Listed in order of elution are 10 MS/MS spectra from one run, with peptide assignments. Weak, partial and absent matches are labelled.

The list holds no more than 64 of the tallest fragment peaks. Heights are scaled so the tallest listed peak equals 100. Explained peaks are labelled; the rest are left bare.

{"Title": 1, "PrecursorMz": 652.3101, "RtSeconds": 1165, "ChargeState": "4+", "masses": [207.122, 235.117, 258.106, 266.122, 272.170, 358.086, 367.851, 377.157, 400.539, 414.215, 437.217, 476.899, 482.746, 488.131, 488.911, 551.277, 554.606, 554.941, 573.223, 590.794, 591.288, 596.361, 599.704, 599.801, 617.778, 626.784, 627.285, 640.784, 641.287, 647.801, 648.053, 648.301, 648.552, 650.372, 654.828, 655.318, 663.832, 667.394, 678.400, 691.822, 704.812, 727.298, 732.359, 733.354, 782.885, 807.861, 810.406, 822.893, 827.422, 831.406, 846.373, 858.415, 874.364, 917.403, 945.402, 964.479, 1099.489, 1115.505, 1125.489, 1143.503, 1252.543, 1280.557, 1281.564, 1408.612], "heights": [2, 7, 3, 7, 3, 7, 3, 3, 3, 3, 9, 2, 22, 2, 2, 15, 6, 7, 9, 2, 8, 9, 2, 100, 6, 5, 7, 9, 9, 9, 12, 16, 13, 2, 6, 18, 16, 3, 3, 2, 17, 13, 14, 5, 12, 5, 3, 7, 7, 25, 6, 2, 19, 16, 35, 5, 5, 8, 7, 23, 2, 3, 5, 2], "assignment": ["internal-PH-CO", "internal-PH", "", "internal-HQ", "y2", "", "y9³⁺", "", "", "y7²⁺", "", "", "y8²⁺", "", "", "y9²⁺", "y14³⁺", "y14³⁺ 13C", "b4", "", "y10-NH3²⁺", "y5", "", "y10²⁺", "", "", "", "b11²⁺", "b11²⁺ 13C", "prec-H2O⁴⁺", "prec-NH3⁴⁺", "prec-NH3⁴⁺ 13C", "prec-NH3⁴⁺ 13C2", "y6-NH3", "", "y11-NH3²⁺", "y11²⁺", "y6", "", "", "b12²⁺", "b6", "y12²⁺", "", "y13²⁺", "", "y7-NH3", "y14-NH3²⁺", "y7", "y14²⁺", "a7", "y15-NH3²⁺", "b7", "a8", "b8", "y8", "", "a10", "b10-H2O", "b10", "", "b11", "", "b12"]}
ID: C[Pyro-carbamidomethyl]IC[Carbamidomethyl]RPGFAPTHQPHHC[Carbamidomethyl]APARPR
P(correct): 70%
Competing matches: another sequence or form 30%

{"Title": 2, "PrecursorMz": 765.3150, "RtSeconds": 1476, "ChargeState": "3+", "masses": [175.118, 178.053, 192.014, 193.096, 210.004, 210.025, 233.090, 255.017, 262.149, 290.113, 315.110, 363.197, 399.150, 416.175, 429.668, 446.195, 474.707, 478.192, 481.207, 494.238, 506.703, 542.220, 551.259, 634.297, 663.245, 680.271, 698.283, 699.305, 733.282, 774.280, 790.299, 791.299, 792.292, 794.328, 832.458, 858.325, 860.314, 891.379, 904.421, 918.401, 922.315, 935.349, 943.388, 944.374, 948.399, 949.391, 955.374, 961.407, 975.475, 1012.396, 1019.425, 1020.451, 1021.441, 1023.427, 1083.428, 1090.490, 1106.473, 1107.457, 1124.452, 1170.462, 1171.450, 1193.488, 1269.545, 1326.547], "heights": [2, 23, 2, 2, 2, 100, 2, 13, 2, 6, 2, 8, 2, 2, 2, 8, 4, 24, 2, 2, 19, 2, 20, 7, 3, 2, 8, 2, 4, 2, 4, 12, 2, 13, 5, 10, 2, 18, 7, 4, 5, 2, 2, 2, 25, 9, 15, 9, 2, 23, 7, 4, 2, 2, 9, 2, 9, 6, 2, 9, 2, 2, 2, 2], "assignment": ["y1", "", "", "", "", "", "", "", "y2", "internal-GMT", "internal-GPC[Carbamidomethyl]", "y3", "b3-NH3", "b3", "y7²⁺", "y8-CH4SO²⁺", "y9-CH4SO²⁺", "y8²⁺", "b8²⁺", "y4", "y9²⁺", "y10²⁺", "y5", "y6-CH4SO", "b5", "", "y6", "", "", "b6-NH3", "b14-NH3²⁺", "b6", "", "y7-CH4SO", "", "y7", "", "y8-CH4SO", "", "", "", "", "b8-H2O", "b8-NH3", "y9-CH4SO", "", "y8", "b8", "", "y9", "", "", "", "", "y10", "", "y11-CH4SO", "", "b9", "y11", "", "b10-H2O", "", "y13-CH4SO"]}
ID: [Carbamyl]-KEDSC[Carbamidomethyl]QLGYSAGPC[Carbamidomethyl]M[Oxidation]GMTSR
P(correct): 90%
Cleavages seen: 15 of 19

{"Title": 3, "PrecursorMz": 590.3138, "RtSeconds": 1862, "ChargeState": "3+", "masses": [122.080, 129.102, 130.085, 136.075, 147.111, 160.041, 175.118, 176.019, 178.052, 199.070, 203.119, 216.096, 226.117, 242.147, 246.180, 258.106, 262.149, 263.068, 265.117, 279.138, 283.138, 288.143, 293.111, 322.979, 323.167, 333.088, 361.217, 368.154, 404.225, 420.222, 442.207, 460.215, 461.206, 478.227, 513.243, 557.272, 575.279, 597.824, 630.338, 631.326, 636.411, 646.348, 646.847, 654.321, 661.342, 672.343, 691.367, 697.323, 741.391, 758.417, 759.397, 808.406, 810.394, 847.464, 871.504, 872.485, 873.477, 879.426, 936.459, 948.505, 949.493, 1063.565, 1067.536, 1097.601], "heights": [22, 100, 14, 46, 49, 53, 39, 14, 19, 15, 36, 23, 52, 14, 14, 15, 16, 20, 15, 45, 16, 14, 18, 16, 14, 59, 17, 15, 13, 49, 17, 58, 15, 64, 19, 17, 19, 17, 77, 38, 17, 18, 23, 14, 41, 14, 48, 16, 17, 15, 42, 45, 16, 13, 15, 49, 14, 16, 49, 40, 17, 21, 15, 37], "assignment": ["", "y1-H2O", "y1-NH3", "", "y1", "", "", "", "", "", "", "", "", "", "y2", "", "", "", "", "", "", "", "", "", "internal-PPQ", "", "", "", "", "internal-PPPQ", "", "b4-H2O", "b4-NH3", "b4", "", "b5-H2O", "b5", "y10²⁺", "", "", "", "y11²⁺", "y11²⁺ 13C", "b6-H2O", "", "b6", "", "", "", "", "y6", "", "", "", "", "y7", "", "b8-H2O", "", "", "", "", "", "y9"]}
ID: QTFTPPPQLQ[Deamidated]QQQVK
P(correct): 40%
Competing matches: QTFTPPPQLQQ[Deamidated]QQVK 25%; QTFTPPPQLQQQQ[Deamidated]VK 20%; QTFTPPPQLQQQ[Deamidated]QVK 15%

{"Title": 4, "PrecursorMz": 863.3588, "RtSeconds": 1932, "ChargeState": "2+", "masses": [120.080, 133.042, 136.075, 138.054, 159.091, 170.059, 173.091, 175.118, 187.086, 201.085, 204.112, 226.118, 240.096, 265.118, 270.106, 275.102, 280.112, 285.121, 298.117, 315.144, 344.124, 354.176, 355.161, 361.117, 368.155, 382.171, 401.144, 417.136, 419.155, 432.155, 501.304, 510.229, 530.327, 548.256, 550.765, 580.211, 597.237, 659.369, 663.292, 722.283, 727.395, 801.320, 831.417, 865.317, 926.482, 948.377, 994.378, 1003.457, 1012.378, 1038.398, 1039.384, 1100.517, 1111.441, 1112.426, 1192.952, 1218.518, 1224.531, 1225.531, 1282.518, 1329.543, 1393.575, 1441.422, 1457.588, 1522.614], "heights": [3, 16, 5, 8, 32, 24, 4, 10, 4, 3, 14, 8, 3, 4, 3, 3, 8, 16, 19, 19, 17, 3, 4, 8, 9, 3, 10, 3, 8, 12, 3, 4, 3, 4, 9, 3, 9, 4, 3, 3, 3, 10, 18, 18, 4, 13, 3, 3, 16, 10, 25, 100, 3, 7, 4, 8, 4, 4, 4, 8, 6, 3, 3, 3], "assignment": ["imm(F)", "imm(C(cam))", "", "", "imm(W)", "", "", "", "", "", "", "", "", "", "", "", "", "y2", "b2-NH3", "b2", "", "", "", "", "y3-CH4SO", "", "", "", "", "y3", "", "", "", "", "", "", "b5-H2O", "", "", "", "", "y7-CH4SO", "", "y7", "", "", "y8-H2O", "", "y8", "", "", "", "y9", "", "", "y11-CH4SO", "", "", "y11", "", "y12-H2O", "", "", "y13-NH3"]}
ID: WQEGNVFSC[Carbamidomethyl]SVM[Oxidation]HE
P(correct): 90%
Cleavages seen: 7 of 13

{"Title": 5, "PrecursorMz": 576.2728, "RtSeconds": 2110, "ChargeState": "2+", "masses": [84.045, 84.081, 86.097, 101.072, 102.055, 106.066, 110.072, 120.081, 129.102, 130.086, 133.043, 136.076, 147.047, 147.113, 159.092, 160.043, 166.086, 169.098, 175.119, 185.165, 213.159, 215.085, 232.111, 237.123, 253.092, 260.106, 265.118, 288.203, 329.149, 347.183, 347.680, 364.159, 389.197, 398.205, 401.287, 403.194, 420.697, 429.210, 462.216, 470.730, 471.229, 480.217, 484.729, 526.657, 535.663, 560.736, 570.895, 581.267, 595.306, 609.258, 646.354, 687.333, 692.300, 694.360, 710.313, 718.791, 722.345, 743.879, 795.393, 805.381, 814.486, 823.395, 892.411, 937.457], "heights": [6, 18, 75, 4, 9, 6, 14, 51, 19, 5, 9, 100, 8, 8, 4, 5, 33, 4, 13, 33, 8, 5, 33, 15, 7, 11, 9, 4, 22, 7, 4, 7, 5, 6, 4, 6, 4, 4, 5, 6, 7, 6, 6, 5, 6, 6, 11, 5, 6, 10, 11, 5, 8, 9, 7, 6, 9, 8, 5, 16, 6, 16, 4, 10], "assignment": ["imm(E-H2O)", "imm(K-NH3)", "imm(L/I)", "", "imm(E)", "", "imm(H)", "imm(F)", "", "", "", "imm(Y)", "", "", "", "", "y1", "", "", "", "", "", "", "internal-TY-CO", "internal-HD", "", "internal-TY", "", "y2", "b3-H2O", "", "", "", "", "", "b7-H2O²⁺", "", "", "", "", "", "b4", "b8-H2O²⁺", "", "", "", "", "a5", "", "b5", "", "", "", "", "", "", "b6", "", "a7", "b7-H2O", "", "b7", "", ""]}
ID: [Formyl]-AKHDELTYF
P(correct): 40%
Competing matches: AK[Formyl]HDELTYF 30%; another sequence or form 30%

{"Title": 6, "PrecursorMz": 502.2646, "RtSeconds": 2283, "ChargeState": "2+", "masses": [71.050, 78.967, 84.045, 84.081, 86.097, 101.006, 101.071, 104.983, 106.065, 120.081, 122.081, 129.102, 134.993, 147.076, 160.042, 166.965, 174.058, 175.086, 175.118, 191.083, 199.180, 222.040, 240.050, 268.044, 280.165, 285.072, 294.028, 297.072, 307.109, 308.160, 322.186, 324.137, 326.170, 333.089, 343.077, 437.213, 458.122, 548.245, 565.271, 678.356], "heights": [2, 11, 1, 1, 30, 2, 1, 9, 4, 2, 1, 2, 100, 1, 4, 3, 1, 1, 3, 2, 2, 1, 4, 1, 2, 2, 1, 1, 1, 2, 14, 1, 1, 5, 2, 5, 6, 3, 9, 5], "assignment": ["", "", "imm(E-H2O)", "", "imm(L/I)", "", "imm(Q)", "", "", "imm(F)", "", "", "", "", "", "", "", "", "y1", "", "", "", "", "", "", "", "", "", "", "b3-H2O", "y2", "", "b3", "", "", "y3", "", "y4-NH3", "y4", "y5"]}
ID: ET[Dehydrated]LLQDFR
P(correct): 55%
Competing matches: E[Dehydrated]TLLQDFR 35%

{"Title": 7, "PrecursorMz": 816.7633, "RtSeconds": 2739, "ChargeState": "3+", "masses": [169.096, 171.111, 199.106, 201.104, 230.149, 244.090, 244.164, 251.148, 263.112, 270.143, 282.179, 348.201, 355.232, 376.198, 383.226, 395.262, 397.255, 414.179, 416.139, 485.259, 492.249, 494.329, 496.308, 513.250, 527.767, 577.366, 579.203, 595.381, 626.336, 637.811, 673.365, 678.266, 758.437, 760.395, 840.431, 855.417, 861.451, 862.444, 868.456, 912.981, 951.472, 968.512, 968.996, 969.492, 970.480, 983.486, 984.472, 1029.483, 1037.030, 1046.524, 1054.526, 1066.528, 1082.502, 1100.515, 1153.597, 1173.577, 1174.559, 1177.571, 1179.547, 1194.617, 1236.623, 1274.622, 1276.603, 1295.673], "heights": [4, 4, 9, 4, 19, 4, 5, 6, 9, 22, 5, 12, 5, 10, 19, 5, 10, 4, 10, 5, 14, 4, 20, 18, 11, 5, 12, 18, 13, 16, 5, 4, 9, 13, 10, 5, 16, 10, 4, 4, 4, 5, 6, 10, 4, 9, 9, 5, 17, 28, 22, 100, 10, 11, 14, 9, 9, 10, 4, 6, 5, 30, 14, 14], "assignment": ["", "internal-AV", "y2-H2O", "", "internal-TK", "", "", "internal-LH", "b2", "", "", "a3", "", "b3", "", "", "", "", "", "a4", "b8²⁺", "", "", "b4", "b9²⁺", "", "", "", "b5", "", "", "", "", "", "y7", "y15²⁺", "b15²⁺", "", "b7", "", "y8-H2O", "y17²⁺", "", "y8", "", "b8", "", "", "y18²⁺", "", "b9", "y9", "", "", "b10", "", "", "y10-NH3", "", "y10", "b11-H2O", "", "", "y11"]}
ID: [Formyl]-HPLHLLEDAVTKPELRPC[Carbamidomethyl]PTP
P(correct): 80%
Competing matches: another sequence or form 20%

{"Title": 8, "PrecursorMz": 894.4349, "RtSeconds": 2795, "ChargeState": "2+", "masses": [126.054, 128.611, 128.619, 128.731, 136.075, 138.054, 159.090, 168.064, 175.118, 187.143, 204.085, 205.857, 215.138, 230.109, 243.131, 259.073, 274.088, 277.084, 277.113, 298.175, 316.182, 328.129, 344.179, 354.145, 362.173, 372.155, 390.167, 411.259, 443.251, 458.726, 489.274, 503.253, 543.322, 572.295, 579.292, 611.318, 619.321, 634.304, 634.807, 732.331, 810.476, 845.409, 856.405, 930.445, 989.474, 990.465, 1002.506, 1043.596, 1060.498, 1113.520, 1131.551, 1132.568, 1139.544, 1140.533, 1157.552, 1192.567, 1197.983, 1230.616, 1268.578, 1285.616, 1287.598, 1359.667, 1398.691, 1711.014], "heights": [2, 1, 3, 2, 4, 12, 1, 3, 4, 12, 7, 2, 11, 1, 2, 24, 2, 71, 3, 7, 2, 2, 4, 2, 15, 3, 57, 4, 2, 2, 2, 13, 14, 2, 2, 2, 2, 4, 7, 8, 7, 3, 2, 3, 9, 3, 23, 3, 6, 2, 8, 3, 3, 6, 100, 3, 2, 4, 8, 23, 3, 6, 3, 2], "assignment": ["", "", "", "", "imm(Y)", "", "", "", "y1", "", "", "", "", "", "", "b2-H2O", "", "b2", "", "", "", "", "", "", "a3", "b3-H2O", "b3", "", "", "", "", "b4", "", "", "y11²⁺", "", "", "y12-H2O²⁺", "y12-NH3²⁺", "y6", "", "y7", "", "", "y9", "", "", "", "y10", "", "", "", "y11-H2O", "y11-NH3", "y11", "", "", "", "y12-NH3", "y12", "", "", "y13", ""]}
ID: [Formyl]-TM[Oxidation]LLQPAGSLGSYSYR
P(correct): 90%
Cleavages seen: 9 of 15

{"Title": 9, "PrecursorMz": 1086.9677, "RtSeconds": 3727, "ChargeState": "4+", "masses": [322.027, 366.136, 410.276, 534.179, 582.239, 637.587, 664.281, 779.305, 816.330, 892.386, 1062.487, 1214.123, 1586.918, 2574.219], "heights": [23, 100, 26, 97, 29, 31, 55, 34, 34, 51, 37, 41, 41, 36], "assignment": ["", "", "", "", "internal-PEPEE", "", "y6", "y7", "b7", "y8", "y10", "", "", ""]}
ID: SFPEPEEPPEGGSYAGSLAEPYEELEAEEC[Carbamidomethyl]GILDGC[Carbamidomethyl]TNGR isolated at M+2
P(correct): 60%
Competing matches: another sequence or form 40%

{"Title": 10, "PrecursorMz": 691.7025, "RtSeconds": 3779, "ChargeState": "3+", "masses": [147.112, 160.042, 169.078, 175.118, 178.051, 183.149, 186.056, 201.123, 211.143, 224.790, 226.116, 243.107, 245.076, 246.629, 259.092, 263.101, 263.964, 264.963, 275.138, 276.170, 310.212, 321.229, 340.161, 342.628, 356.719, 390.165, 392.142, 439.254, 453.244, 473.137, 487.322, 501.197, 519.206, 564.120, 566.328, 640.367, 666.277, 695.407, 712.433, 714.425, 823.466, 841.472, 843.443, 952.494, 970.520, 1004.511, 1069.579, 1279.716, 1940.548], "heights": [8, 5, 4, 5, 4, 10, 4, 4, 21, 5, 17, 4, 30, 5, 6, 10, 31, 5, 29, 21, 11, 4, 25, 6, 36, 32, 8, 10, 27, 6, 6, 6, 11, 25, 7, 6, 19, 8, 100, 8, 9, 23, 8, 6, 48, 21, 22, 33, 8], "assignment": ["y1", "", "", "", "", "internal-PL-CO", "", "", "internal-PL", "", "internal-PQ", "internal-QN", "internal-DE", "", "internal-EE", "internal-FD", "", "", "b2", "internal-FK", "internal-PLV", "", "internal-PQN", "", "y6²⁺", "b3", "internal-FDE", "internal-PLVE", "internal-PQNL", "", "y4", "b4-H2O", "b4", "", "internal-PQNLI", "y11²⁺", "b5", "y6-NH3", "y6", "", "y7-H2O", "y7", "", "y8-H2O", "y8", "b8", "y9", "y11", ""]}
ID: [Formyl]-VFDEFKPLVEEPQNLIK
P(correct): 85%
Competing matches: another sequence or form 15%
Cleavages seen: 11 of 16

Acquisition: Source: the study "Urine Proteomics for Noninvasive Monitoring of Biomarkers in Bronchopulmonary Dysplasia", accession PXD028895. This sample is of Homo sapiens origin. The sample: material: urine; time: within 72 hours of birth; extract: MStern Blotting tryptic digest. Digestion: trypsin. Fragmentation: HCD; instrument: Q Exactive.